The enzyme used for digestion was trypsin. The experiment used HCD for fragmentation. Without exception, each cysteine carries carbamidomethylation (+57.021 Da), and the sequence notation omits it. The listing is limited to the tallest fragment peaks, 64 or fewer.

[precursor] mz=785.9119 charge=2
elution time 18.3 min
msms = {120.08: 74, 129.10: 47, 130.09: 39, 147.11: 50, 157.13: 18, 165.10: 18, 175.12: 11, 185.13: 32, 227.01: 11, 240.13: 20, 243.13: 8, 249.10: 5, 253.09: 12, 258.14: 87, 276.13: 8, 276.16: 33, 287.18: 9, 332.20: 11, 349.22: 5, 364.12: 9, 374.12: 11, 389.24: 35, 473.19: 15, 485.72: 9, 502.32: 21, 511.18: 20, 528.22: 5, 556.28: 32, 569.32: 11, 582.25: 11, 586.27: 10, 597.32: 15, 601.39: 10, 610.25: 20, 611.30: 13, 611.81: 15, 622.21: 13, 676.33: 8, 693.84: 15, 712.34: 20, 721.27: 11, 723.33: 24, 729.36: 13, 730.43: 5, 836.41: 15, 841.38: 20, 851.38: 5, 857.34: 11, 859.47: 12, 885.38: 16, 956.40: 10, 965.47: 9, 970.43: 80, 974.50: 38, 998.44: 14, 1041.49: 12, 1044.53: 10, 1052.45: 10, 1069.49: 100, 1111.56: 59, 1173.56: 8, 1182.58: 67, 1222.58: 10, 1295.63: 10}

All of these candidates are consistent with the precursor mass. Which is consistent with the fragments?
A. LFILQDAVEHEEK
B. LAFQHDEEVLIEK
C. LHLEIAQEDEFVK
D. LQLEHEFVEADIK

The answer is B. b and y ions matched in the spectrum: 3 for A, 21 for B, 3 for C and 2 for D.

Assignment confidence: 0.99
Assignments:
  1069.49 b(9)
  258.14 y(2)-H2O
  970.43 b(8)
  120.08 Imm-F
  1182.58 b(10)
  1111.56 y(9)
  147.11 y(1)
  129.10 y(1)-H2O
  130.09 y(1)-NH3
  974.50 y(8)
  389.24 y(3)
  276.16 y(2)
  556.28 y(9)²⁺
  185.13 b(2)
  502.32 y(4)
  712.34 b(6)
  511.18 internal-HDEE
  841.38 b(7)
  157.13 a(2)
  597.32 b(5)
  611.81 y(10)-NH3²⁺
  693.84 y(11)²⁺
  473.19 internal-DEEV
  611.30 y(10)-H2O²⁺
  729.36 y(12)²⁺
  253.09 internal-HD
  1041.49 a(9)
  859.47 y(7)
  332.20 b(3)
  374.12 internal-DEE
  569.32 a(5)
  1052.45 b(9)-NH3
  1222.58 y(10)-NH3
  601.39 y(5)
  485.72 b(8)²⁺
  243.13 internal-IE
  528.22 internal-FQHD
  730.43 y(6)